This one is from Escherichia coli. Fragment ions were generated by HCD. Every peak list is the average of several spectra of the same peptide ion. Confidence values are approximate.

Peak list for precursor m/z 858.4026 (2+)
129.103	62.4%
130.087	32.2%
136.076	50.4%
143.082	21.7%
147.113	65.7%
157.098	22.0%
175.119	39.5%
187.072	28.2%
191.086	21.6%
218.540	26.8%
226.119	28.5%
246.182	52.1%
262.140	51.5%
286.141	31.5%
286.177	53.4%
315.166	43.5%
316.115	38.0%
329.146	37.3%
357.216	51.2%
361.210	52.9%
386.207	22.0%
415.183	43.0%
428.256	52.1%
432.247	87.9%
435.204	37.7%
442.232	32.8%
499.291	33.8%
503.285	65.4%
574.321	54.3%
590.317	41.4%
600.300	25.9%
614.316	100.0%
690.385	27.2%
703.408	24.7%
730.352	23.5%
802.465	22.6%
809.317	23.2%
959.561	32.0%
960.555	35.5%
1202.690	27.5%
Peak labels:
ion	m/z
y1-H2O	129.10
y1-NH3	130.09
immonium Y	136.08
y1	147.11
y2	262.14
internal-GLD	286.14
y3-H2O	357.22
y4	432.25
y5	503.29
y6	590.32
y7	703.41
y8	802.47
Potential peptides:
1) YSTEM[+57.0215]MNVISAGLDK, probability 55%
2) YSTEMM[+57.0215]NVISAGLDK, probability 40%
Species: Escherichia coli